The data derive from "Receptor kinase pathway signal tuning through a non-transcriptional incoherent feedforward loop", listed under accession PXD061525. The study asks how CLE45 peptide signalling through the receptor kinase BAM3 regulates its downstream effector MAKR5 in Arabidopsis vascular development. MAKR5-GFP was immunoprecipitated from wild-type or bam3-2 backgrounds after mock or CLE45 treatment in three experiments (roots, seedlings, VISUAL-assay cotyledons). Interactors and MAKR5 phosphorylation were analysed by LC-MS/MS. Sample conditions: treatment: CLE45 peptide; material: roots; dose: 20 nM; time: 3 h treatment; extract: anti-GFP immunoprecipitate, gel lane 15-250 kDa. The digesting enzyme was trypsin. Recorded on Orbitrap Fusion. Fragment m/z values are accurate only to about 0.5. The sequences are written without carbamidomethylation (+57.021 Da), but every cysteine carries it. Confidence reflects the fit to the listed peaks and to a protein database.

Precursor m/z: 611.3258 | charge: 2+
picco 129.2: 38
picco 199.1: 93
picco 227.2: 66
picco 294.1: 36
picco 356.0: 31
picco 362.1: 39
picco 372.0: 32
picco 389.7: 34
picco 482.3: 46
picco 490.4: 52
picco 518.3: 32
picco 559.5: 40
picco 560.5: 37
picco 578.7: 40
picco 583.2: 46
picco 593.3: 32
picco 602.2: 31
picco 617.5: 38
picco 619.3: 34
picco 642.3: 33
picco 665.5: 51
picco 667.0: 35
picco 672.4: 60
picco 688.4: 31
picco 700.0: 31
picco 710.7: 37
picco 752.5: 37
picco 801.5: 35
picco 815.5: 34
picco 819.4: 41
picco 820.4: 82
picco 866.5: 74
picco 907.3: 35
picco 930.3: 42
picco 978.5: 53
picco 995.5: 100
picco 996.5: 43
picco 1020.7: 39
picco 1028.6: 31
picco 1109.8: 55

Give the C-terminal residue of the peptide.
Lysine, written K.

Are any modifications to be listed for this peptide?
Nope.

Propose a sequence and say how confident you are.
LLENSSANVFK
Reliability: 99%

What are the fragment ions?
995.5 [y9] | 199.1 [a2] | 866.5 [y8] | 227.2 [b2] | 665.5 [y6] | 996.5 [y9 iso1] | 129.2 [y1-H2O] | 752.5 [y7] | 294.1 [y2] | 602.2 [parent-H2O^2]

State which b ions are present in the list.
b2.

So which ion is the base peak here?
It is y9 at m/z 995.5: the last 9 residues (ENSSANVFK), charge 1+.

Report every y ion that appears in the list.
y2, y6, y7, y8 and y9.